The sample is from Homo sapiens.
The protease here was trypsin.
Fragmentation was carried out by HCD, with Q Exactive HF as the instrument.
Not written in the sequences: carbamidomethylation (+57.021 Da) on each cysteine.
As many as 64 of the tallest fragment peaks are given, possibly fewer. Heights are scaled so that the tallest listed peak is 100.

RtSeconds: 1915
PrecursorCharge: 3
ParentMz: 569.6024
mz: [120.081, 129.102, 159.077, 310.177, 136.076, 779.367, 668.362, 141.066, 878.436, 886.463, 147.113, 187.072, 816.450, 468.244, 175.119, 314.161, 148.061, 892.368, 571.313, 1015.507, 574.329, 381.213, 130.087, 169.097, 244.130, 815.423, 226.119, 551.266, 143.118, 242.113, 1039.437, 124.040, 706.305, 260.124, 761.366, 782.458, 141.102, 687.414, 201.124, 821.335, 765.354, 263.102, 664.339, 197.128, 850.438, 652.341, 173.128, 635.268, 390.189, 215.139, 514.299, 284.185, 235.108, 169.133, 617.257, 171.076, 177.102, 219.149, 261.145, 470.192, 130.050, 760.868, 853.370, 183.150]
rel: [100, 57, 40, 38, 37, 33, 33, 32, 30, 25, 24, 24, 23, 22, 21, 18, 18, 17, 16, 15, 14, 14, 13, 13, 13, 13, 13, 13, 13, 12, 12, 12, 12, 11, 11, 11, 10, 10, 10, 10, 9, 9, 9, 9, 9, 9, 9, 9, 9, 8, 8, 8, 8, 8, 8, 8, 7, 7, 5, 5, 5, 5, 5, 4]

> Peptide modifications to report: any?
No reportable modification.

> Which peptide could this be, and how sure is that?
GEFDDKEAFVTSAYK, confident, 99%

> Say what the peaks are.
120.081 (immonium F), 129.102 (y1-H2O), 130.087 (y1-NH3), 136.076 (immonium Y), 147.113 (y1), 159.077 (a2), 173.128 (internal VT-CO), 187.072 (b2), 201.124 (internal VT), 235.108 (internal AY), 242.113 (internal TSA-H2O), 244.130 (internal DK), 260.124 (internal TSA), 263.102 (internal FD), 310.177 (y2), 381.213 (y3), 468.244 (y4), 668.362 (y6), 760.868 (y13^2+), 815.423 (y7), 821.335 (b7), 886.463 (y8), 892.368 (b8), 1015.507 (y9), 1039.437 (b9)